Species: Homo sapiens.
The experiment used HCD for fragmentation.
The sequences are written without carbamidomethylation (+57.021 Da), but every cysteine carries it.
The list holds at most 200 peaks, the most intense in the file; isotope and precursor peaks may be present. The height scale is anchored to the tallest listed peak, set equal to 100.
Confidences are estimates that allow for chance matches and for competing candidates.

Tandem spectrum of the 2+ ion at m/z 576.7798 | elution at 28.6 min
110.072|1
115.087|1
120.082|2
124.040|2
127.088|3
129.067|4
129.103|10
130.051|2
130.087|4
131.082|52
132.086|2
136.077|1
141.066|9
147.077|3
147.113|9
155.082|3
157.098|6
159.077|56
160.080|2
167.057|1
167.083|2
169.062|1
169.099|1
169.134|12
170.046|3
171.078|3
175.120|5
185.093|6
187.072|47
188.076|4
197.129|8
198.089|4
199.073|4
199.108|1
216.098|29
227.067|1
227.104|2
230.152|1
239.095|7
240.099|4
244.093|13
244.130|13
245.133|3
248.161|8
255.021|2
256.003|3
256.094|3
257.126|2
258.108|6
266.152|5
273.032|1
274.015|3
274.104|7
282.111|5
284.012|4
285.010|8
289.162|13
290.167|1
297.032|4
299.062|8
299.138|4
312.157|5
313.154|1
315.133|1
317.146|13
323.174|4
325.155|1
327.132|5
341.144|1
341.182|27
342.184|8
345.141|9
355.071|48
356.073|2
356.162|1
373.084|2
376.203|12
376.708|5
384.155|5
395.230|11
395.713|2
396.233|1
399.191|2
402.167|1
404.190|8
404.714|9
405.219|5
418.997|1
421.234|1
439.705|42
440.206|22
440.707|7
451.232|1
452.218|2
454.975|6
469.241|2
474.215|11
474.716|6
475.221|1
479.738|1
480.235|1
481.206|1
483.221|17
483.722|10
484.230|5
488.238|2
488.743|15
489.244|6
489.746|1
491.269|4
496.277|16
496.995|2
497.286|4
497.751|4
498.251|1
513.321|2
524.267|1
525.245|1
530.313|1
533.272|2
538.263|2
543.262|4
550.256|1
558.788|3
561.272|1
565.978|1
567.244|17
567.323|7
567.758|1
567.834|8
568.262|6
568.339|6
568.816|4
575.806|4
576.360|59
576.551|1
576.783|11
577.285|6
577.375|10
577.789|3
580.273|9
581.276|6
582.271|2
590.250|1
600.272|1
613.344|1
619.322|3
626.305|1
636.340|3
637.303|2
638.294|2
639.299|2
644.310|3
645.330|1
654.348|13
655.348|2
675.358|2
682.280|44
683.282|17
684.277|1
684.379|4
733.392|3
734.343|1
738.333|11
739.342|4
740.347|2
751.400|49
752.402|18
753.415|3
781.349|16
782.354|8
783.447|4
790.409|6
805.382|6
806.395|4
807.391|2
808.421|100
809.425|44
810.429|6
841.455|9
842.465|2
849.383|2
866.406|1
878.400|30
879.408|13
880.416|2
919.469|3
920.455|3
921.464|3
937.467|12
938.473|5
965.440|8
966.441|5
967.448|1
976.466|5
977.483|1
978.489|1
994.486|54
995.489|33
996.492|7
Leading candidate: SAGEGPSATFTK
Reliability: 99%
PTMs: none; Calculated mass: 1151.5459 Da; Intensity explained: 50%; Order not shown by the fragments: S1-A2, S7-A8
Labelled peaks: 120.082: imm F | 127.088: int GP-CO | 129.067: int AG | 129.103: y1-H2O | 130.087: y1-NH3 | 131.082: a2 | 132.086: a2 M+1 | 141.066: b2-H2O | 147.113: y1 | 155.082: int GP | 157.098: int PS-CO | 159.077: b2 | 160.080: b2 M+1 | 167.083: int PS-H2O | 169.062: int GE-H2O | 185.093: int PS | 187.072: int GE | 188.076: int GE M+1 | 198.089: b3-H2O | 216.098: b3 | 230.152: y2-H2O | 240.099: int AGE-H2O | 244.093: int GEG | 248.161: y2 | 258.108: int AGE | 315.133: int AGEG | 317.146: a4 | 327.132: b4-H2O | 341.144: int GEGP | 345.141: b4 | 376.203: y7²⁺ | 376.708: y7²⁺ M+1 | 384.155: b5-H2O | 395.230: y3 | 395.713: y8-H2O²⁺ | 396.233: y3 M+1 | 402.167: b5 | 404.714: y8²⁺ | 405.219: y8²⁺ M+1 | 469.241: y9²⁺ | 481.206: b6-H2O | 488.743: y10-H2O²⁺ | 489.244: y10-H2O²⁺ M+1 | 489.746: y10-H2O²⁺ M+2 | 496.277: y4 | 497.751: y10²⁺ | 498.251: y10²⁺ M+1 | 576.783: prec²⁺ | 577.285: prec²⁺ M+1 | 577.789: prec²⁺ M+2 | 636.340: y6-H2O | 654.348: y6 | 655.348: y6 M+1 | 733.392: y7-H2O | 751.400: y7 | 752.402: y7 M+1 | 790.409: y8-H2O | 808.421: y8 | 809.425: y8 M+1 | 810.429: y8 M+2 | 937.467: y9 | 938.473: y9 M+1 | 994.486: y10 | 995.489: y10 M+1 | 996.492: y10 M+2